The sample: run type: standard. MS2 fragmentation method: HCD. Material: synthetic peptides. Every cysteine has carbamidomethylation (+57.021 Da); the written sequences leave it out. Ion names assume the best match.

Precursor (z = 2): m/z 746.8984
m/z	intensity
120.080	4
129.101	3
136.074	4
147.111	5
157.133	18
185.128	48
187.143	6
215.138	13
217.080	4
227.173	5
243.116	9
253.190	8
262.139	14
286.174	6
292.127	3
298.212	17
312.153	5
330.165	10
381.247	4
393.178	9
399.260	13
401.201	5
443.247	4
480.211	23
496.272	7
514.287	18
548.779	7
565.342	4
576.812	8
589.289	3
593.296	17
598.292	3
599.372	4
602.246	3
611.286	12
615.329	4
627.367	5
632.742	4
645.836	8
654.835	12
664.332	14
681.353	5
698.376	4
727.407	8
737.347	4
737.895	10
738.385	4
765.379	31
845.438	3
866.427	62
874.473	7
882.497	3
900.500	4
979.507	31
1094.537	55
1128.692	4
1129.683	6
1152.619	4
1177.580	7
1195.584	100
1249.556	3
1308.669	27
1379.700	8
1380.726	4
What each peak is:
m/z 147.11: y1 +K
m/z 262.14: y2 +D
m/z 393.18: y3 +M
m/z 480.21: y4 +S
m/z 593.30: y5 +I
m/z 664.33: y6 +A
m/z 765.38: y7 +T
m/z 866.43: y8 +T
m/z 979.51: y9 +L
m/z 1094.54: y10 +D
m/z 1195.58: y11 +T
m/z 598.29: y11^2+
m/z 1308.67: y12 +I
m/z 654.84: y12^2+
m/z 1379.70: y13 +A
m/z 185.13: b2 +LA
m/z 298.21: b3 +I
m/z 399.26: b4 +T
m/z 514.29: b5 +D
m/z 627.37: b6 +L
m/z 900.50: b9 +TTA
m/z 129.10: y1-18
m/z 1177.58: y11-18
m/z 589.29: y11-18^2+
m/z 645.84: y12-18^2+
m/z 681.35: y13-18^2+
m/z 381.25: b4-18
m/z 496.27: b5-18
m/z 882.50: b9-18
m/z 157.13: a2
m/z 599.37: a6
m/z 737.90: parent-18^2+
m/z 738.39: parent-17^2+
m/z 187.14: IT-28 internal
m/z 215.14: IT internal
m/z 217.08: TD internal
m/z 286.17: AIT internal
m/z 312.15: ITD-18 internal
m/z 330.17: ITD internal
m/z 401.20: AITD internal
m/z 443.25: ITDL internal
Leading candidate: LAITDLTTAISMDK, 99%
PTMs: none; Explained intensity: 84%; Observed mass: 1491.782 Da